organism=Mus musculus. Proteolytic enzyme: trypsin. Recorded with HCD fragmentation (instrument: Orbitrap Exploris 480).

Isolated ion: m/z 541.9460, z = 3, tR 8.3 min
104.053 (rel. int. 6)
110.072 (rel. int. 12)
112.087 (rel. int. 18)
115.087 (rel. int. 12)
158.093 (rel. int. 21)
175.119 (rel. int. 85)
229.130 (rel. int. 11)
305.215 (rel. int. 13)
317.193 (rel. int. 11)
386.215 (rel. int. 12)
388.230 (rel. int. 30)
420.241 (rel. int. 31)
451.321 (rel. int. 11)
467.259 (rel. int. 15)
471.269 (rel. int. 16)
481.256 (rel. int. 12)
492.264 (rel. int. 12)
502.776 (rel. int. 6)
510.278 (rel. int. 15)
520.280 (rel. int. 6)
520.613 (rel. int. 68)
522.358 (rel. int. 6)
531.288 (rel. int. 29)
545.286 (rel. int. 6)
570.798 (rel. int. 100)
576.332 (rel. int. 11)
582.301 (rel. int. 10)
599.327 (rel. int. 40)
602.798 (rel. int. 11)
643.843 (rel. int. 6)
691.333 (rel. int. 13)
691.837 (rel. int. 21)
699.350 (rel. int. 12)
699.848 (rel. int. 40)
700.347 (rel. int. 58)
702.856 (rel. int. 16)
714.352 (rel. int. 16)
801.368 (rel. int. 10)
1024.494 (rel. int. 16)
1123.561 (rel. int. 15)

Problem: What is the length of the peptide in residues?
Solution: 12 amino acid residues.

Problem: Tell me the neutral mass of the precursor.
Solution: The value is 1622.816 Da, the product of (m/z − 1.00728) and 3.

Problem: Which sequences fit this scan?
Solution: (+304.21)-DVGNRDQM(+15.99)AAAR
Match probability: 99%

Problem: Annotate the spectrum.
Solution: 175.119 is y1 | 317.193 is y3 | 388.230 is y4 | 602.798 is y11++ | 420.241 is b1 | 576.332 is b3 | 481.256 is b6++ | 545.286 is b7++ | 158.093 is y1-NH3 | 229.130 is y2-NH3 | 471.269 is y5-CH4SO | 599.327 is y6-CH4SO | 714.352 is y7-CH4SO | 570.798 is y11-CH4SO++ | 520.613 is precursor-CH4SO+++ | 104.053 is imm(M) | 112.087 is imm(R-NH3) | 305.215 is tag ion